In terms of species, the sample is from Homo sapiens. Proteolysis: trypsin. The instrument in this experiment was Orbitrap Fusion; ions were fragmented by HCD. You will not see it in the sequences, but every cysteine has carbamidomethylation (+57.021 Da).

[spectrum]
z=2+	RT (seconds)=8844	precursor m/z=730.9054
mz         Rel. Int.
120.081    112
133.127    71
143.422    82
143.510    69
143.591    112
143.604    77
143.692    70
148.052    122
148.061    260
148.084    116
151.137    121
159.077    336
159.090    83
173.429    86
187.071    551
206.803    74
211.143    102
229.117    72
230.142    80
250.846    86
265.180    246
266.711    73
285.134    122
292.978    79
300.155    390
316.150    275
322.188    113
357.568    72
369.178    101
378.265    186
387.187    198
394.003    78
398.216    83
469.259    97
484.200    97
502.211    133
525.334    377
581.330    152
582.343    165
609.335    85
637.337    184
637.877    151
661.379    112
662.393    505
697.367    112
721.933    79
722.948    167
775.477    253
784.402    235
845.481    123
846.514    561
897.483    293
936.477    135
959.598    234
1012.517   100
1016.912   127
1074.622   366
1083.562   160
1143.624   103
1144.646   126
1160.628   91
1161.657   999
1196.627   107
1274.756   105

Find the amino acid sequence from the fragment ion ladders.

In neutral form, the 2+ precursor at m/z 730.9054 has a mass of 1459.796 Da.

Reading the y ions from the C-terminus, with water plus a proton (19.018) as the start:
y1 151.137: +132.119 = K(+4.03)
y2 265.180: +114.043 = N
y3 378.265: +113.085 = L/I
y4 525.334: +147.069 = F
y5 662.393: +137.059 = H
y6 775.477: +113.084 = L/I
y7 846.514: +71.037 = A
y8 959.598: +113.084 = L/I
y9 1074.622: +115.024 = D
y10 1161.657: +87.035 = S
Last y ion to MH+: 299.15 = maybe L/I + W; order not shown

The b ladder begins at 1.007 (a proton) and is read from the N-terminus:
b? 187.071: +186.064 = maybe W, or A + D, or E + G; order not shown
b? 300.155: +113.084 = L/I
b? 387.187: +87.032 = S
b? 502.211: +115.024 = D
b? 936.477: +434.266 = a stretch of undetermined residues
b? 1196.627: +260.150 = maybe F + L/I; order not shown
Step from the last b ion to MH+ less water: 246.17 = a stretch of undetermined residues

That gives <gap 186.064>LSDLALHFLNK[+4.0251]; these steps do not settle the rest. Mass does not tell L from I, so L stands for either.

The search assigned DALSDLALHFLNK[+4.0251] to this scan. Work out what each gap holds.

186.064 = DA (calculated 186.064)
Its calculated mass is 1459.797 Da, and the precursor gives 1459.796.

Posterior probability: 99%
Marked peaks:
120.081  imm(F)
133.127  y1-H2O
151.137  y1
159.077  a2
187.071  b2
229.117  DL internal
265.180  y2
285.134  HF internal
300.155  b3
316.150  LSD internal
322.188  ALH internal
369.178  b4-H2O
378.265  y3
387.187  b4
398.216  LHF internal
469.259  ALHF internal
484.200  b5-H2O
502.211  b5
525.334  y4
581.330  y10^2+
637.877  y11^2+
662.393  y5
775.477  y6
846.514  y7
936.477  b9
959.598  y8
1074.622  y9
1161.657  y10
1196.627  b11